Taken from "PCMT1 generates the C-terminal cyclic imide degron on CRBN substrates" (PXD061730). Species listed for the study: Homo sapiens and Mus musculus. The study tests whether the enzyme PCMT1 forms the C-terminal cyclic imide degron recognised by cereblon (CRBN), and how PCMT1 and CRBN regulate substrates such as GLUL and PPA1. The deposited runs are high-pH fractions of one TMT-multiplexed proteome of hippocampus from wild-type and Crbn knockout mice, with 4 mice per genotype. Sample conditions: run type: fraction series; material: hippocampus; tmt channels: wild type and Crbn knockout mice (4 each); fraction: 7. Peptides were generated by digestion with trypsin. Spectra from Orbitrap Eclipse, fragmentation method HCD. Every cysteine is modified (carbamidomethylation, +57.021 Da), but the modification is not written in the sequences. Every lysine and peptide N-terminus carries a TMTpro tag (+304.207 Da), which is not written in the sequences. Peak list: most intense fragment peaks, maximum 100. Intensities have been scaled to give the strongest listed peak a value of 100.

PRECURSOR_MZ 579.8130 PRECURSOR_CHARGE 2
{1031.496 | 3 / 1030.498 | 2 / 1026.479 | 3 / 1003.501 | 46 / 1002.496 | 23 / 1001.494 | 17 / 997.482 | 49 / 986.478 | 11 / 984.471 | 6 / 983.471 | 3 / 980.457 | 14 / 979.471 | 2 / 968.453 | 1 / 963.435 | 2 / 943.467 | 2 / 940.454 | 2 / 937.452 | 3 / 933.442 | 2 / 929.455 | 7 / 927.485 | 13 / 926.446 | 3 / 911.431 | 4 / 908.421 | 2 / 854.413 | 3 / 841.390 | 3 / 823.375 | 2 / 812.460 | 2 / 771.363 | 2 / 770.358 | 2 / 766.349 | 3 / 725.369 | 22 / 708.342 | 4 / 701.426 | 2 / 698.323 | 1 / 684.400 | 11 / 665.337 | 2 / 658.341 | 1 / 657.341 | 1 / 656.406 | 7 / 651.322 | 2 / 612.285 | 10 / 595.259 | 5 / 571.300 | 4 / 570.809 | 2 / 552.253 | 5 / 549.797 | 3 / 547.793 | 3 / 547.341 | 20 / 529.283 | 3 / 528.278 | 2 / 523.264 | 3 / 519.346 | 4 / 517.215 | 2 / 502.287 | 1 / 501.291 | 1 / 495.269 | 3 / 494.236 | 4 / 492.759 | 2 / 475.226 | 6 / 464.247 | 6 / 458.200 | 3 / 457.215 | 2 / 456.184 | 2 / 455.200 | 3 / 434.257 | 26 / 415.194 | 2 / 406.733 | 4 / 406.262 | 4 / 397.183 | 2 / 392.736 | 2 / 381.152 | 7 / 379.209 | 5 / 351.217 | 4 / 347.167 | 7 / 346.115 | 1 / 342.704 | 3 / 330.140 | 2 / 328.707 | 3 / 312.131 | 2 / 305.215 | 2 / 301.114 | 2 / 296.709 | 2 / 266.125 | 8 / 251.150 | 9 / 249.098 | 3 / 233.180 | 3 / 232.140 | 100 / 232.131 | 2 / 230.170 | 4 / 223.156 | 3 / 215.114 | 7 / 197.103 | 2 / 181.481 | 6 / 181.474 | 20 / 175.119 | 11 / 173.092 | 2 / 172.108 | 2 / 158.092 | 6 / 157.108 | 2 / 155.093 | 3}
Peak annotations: [(175.119, "y1 +R"), (232.140, "y2 +G"), (347.167, "y3 +D"), (475.226, "y4 +Q"), (612.285, "y5 +H"), (725.369, "y6 +L"), (434.257, "b1 +E"), (547.341, "b2 +L"), (684.400, "b3 +H"), (812.460, "b4 +Q"), (406.733, "b4(2+)"), (927.485, "b5 +D"), (464.247, "b5(2+)"), (492.759, "b6(2+) +G"), (157.108, "y1-H2O"), (158.092, "y1-NH3"), (215.114, "y2-NH3"), (330.140, "y3-NH3"), (457.215, "y4-H2O"), (458.200, "y4-NH3"), (595.259, "y5-NH3"), (708.342, "y6-NH3"), (406.262, "a1"), (519.346, "a2"), (656.406, "a3"), (570.809, "precursor-H2O(2+)"), (571.300, "precursor-NH3(2+)"), (223.156, "int(LH-CO)"), (251.150, "int(LH)"), (266.125, "int(HQ)"), (301.114, "int(QDG)"), (379.209, "int(LHQ)"), (381.152, "int(HQD)"), (494.236, "int(LHQD)"), (305.215, "whole tag")]
Match: ELHQDGR
Confidence: 0.99
Mods: only the fixed ones | Formula: C42[13C]7H80N14[15N]2O16 | Mass error: +0.1 ppm | Explained intensity: 50% | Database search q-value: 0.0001 | Protein match: Lysosomal alpha-glucosidase (Gaa, P70699) | Residues: 430-436